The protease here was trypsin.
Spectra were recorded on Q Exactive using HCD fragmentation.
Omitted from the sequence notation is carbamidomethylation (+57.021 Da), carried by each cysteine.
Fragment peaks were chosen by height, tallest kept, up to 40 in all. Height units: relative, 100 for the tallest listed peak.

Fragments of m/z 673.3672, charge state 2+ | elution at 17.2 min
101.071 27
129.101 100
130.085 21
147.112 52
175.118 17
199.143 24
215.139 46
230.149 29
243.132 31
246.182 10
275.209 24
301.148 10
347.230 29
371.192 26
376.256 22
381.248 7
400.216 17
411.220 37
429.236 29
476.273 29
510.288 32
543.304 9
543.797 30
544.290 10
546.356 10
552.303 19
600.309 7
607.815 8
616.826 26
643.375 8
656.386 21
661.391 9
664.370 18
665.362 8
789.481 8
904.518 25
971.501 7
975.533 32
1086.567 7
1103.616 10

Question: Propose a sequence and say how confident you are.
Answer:
  LEQADKDAVTKK (0.99)

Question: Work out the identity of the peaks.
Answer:
mz,ion
129.10,y1-H2O
147.11,y1
215.14,a2
975.53,y9
243.13,b2
543.80,y10-NH3++
230.15,int(TK)
101.07,immonium Q
616.83,y11++
371.19,b3
904.52,y8
275.21,y2
376.26,y3
130.09,y1-NH3
552.30,y10++
664.37,parent-H2O++
1103.62,y10
546.36,y5
543.30,y10-H2O++
661.39,y6
789.48,y7
643.38,y6-H2O
607.82,y11-H2O++
1086.57,y10-NH3
600.31,b11++

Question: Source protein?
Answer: Heat shock protein SSA2 (SSA2, P10592), residues 557 to 568.

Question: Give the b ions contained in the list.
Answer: b2, b3 and b11.

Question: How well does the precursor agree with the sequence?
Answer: Error in ppm: -3.7 (calculated m/z 673.3697).